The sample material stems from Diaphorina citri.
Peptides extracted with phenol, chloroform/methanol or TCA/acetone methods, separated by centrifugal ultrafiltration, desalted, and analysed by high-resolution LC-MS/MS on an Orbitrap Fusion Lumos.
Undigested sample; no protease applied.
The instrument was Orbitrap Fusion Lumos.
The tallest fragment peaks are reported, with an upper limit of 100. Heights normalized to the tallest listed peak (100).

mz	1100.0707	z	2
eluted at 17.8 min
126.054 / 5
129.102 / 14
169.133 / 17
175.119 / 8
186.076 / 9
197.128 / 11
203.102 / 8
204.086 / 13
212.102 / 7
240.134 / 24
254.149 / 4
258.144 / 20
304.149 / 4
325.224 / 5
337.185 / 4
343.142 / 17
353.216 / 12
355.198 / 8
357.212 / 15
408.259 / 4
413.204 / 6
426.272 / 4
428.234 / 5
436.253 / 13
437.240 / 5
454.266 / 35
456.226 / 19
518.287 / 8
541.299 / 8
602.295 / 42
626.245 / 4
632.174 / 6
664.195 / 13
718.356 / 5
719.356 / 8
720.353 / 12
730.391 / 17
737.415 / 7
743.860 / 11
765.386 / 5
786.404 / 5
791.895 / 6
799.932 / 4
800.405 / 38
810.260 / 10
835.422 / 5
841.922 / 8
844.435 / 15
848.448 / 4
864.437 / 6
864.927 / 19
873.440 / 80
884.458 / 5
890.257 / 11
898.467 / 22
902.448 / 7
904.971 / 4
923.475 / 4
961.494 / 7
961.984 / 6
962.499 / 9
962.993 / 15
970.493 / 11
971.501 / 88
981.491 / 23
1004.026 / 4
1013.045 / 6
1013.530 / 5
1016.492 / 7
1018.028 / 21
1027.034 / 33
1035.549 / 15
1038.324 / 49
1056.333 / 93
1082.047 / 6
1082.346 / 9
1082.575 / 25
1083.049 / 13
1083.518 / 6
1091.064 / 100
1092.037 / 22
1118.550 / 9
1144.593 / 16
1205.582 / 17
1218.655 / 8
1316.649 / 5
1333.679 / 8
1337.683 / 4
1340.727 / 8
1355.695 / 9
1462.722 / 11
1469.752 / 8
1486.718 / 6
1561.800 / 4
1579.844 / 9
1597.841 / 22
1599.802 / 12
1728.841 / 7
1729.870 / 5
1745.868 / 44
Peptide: EKPVPSVEKSHHNKPNMIQ [0.99]
Mods: none
Theoretical neutral mass: 2198.1266 Da
Precursor error: +0.1 ppm
Explained intensity: 61%
Cleavages seen: 16 of 18
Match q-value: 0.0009
Precursor neutral mass: 2198.127 Da
Residues the ladder does not order: P5-S6, P15-N16
Identified fragments: 169.133 is int(PV-28) | 197.128 is int(PV) | 212.102 is int(PN) | 240.134 is b2-18 | 258.144 is b2 | 325.224 is int(KPV) | 337.185 is b3-18 | 343.142 is int(PNM) | 355.198 is b3 | 357.212 is int(VEK) | 413.204 is int(PSVE) | 426.272 is a4 | 436.253 is b4-18 | 437.240 is b4-17 | 454.266 is b4 | 456.226 is int(PNMI) | 541.299 is b10^2 | 602.295 is y5 | 730.391 is y6 | 737.415 is b7 | 844.435 is y7 | 848.448 is b8-18 | 864.437 is y15-18^2 | 864.927 is y15-17^2 | 873.440 is y15^2 | 904.971 is b16^2 | 961.494 is b17-18^2 | 961.984 is b17-17^2 | 962.499 is y17-18^2 | 962.993 is y17-17^2 | 970.493 is b17^2 | 971.501 is y17^2 | 981.491 is y8 | 1018.028 is b18-18^2 | 1027.034 is b18^2 | 1035.549 is y18^2 | 1091.064 is prec-18^2 | 1118.550 is y9 | 1205.582 is y10 | 1218.655 is b11 | 1316.649 is y11-17 | 1333.679 is y11 | 1337.683 is b12-18 | 1355.695 is b12 | 1462.722 is y12 | 1469.752 is b13 | 1561.800 is y13 | 1579.844 is b14-18 | 1597.841 is b14 | 1728.841 is y15-17 | 1745.868 is y15